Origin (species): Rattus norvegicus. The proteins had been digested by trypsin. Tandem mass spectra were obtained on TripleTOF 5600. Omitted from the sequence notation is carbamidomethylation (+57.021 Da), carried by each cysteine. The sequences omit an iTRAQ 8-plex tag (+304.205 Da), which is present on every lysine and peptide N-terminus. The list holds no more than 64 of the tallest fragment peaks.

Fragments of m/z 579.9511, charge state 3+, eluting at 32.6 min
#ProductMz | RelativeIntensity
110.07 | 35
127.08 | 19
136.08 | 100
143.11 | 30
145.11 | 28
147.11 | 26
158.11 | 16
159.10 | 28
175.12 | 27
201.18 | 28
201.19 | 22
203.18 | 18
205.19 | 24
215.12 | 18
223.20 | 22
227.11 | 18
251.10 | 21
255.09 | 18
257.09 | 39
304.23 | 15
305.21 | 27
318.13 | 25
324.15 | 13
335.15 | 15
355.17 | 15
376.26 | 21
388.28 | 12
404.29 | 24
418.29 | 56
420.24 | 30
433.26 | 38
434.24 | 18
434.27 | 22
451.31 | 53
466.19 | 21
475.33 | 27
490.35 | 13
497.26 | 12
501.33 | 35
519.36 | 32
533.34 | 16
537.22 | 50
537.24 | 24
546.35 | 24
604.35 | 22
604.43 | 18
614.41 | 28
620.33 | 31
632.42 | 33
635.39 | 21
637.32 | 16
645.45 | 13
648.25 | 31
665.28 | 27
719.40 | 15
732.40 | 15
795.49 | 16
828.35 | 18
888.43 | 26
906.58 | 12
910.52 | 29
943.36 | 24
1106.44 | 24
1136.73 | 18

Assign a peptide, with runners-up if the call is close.
ITLYDYQAMCR
Conf.: very strong
Alternatives: none

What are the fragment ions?
136.08 [immonium Y] | 418.29 [b1] | 537.22 [y4] | 501.33 [b2-H2O] | 632.42 [b3] | 648.25 [y5-NH3] | 910.52 [b5] | 614.41 [b3-H2O] | 175.12 [y1] | 665.28 [y5] | 318.13 [y2-NH3] | 1106.44 [y8] | 943.36 [y7] | 466.19 [y3] | 604.43 [a3] | 828.35 [y6] | 795.49 [b4] | 335.15 [y2]

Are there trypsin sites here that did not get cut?
Zero missed sites.

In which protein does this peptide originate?
Voltage-dependent calcium channel subunit alpha-2/delta-3 (Cacna2d3, Q8CFG5), residues 892 to 902.

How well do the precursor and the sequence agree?
The m/z should be 579.9584 in theory, so the error is -12.5 ppm.

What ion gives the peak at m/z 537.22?
The signal at m/z 537.22 is annotated y4: the last 4 residues (AMCR), charge 1+.